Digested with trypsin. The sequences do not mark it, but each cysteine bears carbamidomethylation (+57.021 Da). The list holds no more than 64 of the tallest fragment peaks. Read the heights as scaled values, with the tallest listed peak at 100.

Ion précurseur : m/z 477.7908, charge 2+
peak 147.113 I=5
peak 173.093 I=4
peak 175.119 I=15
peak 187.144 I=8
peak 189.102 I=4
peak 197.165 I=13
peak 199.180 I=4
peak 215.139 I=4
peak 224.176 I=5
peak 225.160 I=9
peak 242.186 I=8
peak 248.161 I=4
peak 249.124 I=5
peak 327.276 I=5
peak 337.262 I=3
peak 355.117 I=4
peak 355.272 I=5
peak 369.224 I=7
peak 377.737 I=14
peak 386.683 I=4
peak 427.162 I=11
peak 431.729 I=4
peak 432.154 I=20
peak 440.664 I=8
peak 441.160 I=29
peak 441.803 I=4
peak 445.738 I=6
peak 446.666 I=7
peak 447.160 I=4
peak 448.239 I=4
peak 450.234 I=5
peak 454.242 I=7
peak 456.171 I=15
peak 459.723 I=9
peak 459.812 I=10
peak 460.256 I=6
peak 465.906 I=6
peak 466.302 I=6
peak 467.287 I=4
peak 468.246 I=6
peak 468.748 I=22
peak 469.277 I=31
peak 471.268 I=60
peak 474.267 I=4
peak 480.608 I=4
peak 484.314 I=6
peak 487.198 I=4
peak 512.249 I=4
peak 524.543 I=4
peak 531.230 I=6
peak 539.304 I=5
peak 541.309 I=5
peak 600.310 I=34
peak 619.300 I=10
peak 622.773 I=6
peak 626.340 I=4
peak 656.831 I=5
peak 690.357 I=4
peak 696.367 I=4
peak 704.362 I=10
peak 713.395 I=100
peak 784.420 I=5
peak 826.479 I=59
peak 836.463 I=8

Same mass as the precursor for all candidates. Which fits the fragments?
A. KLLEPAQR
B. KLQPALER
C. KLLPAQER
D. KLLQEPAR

It is A, KLLEPAQR.

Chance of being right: 0.99
Identified fragments: [(175.119, "y1"), (471.268, "y4"), (600.310, "y5"), (713.395, "y6"), (826.479, "y7"), (242.186, "b2"), (355.272, "b3"), (484.314, "b4"), (454.242, "y4-NH3"), (696.367, "y6-NH3"), (224.176, "b2-H2O"), (225.160, "b2-NH3"), (337.262, "b3-H2O"), (466.302, "b4-H2O"), (467.287, "b4-NH3"), (327.276, "a3"), (469.277, "precursor-NH3^2+")]